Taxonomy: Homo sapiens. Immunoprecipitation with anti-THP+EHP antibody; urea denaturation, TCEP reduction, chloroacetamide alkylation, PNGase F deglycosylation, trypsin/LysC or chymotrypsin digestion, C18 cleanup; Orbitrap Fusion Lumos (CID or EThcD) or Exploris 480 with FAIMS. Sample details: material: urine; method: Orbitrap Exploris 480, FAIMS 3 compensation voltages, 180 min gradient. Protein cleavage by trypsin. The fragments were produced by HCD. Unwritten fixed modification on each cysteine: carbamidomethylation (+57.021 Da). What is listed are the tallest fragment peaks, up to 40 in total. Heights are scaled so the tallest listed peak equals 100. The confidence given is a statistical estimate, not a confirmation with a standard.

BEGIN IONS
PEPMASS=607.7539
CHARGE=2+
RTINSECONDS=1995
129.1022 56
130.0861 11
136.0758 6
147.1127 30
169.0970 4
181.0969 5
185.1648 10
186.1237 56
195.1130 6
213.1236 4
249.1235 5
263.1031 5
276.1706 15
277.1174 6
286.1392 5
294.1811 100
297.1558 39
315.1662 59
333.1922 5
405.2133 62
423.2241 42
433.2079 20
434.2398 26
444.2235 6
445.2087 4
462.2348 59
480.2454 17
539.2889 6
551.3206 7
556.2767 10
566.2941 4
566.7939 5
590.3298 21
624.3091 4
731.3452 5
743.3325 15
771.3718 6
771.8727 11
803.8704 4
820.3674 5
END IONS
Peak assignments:
147.11,y1
820.37,y7
129.10,y1-H2O
130.09,y1-NH3
136.08,imm. Y
Rank 1: YCAPGMECVK [60%]